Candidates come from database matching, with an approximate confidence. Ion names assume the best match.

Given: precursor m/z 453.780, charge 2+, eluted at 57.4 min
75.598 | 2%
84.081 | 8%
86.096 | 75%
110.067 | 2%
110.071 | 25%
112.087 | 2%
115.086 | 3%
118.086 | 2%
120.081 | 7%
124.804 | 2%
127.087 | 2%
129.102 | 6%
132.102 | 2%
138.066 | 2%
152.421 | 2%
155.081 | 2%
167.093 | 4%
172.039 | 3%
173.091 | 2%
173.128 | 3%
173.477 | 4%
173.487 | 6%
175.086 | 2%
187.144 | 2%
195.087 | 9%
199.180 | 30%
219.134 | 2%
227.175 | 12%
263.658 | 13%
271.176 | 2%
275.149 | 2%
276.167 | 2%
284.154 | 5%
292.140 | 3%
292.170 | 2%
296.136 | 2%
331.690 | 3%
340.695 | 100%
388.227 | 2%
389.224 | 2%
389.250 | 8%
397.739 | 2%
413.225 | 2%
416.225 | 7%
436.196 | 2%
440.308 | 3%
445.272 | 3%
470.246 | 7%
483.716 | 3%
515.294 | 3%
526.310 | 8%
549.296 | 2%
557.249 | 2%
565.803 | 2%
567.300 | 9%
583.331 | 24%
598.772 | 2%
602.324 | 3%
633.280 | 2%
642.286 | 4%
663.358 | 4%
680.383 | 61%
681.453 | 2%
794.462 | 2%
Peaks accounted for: y1 132.102, y3 389.250, y4 526.310, y4^2 263.658, y5 583.331, y5^2 292.170, y6 680.383, y6^2 340.695, b2 227.175, y2-NH3 271.176, y6-NH3 663.358, y6-H2O^2 331.690, a2 199.180, internal PG-CO 127.087, internal PG 155.081, internal GH-CO 167.093, internal GH 195.087, internal PGH 292.140, internal GHT 296.136, Imm-L/I 86.096, Imm-H 110.071, Imm-R-NH3 112.087
Rank 1: LLPGHTRL
P(correct): 98%
Close rivals: none close
Chemical formula: C41H71N13O10; Monoisotopic mass: 905.5447 Da; Bonds covered: 5 of 7; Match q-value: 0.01; Organism: Homo sapiens; Precursor neutral mass: 905.545 Da

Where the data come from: This one is from Homo sapiens. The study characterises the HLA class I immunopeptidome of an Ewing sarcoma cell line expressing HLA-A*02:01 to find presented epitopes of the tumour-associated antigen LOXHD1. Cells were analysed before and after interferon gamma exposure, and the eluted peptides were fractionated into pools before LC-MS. Recorded for this sample: run type: fraction series; strain: SK-N-MC expressing HLA-A*02:01; material: cells; health: Ewing sarcoma; treatment: interferon gamma; dose: 100 IU/mL; time: 24 h; extract: HLA class I peptides (bb7.2 immunoprecipitation); fraction: 3. A protease was not used on the sample before the peptides were measured. How were the spectra acquired? On Orbitrap Fusion, using HCD.